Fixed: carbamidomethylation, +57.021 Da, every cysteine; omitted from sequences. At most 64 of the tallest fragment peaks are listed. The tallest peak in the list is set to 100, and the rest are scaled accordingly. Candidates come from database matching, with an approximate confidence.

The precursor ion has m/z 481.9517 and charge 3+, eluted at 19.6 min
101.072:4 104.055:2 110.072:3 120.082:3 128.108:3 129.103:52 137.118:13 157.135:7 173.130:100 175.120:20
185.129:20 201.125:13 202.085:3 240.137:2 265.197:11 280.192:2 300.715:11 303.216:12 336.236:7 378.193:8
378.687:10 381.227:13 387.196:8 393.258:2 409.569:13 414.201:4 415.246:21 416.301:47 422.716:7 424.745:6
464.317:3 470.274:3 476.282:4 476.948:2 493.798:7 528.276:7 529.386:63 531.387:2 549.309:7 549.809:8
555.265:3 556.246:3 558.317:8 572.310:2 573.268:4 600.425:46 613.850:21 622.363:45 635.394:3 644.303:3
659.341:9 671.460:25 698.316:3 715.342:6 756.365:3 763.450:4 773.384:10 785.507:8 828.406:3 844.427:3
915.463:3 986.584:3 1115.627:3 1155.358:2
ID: SIKENSNAAIIKR
Probability: 99%
PTMs: none
Mass error: +8.8 ppm
Matched intensity: 78%
Bonds covered: 11 of 12
From protein: General transcription factor IIH subunit 1 (GTF2H1, P32780)
Species: Homo sapiens
Measured neutral mass: 1442.833 Da
Residues the ladder does not order: S1-I2
Interpreted peaks: y1 = 175.120 | y2 = 303.216 | y3 = 416.301 | y4 = 529.386 | y4 2+ = 265.197 | y5 = 600.425 | y5 2+ = 300.715 | y6 = 671.460 | y6 2+ = 336.236 | y7 = 785.507 | y7 2+ = 393.258 | y9 = 986.584 | y9 2+ = 493.798 | y10 = 1115.627 | y10 2+ = 558.317 | y11 2+ = 622.363 | y11 3+ = 415.246 | b2 = 201.125 | b5 = 572.310 | b6 = 659.341 | b7 = 773.384 | b7 2+ = 387.196 | b8 = 844.427 | b8 2+ = 422.716 | b9 = 915.463 | y10-H2O 2+ = 549.309 | y10-NH3 2+ = 549.809 | y11-NH3 2+ = 613.850 | b7-NH3 = 756.365 | b7-H2O 2+ = 378.193 | b7-NH3 2+ = 378.687 | b8-NH3 2+ = 414.201 | a2 = 173.130 | precursor-NH3 3+ = 476.282 | AI-CO internal = 157.135 | AI internal = 185.129 | NS internal = 202.085

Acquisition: The material is from Homo sapiens. Sample details: extract: whole proteome; method: triplex SILAC (light/medium/heavy), basic reversed-phase fractionation, Q Exactive; silac mix: light DMSO, medium lenalidomide 1 uM, heavy lenalidomide 10 uM; fraction: 19. The proteins underwent trypsin digestion. Which fragmentation method? HCD.